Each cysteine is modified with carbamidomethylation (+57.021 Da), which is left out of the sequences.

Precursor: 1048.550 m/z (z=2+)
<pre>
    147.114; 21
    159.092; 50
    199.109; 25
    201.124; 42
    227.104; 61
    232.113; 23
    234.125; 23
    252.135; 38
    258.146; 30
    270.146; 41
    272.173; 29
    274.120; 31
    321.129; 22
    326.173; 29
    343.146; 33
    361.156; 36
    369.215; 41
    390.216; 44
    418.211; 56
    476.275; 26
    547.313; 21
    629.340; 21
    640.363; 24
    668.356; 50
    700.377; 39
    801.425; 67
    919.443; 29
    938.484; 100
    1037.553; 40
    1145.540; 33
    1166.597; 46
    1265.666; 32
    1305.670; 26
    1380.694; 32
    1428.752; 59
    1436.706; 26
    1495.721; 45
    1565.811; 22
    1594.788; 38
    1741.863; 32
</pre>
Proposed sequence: GVNFIHPTIYYMLASLEK - good, 90%
Modified residues: none | Elemental formula: C99H150N22O26S | Bond coverage: 8 of 17 | Residues whose order the peaks leave open: G1-F4, P7-Y11, S15-E17
Marked peaks:
<pre>
    147.114; 21 y1
    159.092; 50 none
    199.109; 25 none
    201.124; 42 none
    227.104; 61 none
    232.113; 23 none
    234.125; 23 none
    252.135; 38 none
    258.146; 30 y2-H2O
    270.146; 41 none
    272.173; 29 none
    274.120; 31 none
    321.129; 22 none
    326.173; 29 none
    343.146; 33 none
    361.156; 36 none
    369.215; 41 none
    390.216; 44 a4
    418.211; 56 b4
    476.275; 26 y4
    547.313; 21 y5
    629.340; 21 none
    640.363; 24 a6
    668.356; 50 b6
    700.377; 39 none
    801.425; 67 none
    919.443; 29 none
    938.484; 100 none
    1037.553; 40 none
    1145.540; 33 none
    1166.597; 46 none
    1265.666; 32 none
    1305.670; 26 b11
    1380.694; 32 none
    1428.752; 59 y12
    1436.706; 26 b12
    1495.721; 45 none
    1565.811; 22 y13
    1594.788; 38 none
    1741.863; 32 none
</pre>

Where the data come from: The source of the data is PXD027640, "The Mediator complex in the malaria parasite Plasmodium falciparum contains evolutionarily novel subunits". The origin of the sample is Plasmodium falciparum 3D7. Sample conditions: strain: 3D7; genotype: PfMed31 HA-tagged; treatment: bait: PfMed31-HA. Enzyme: trypsin. Note that the instrument was Q Exactive.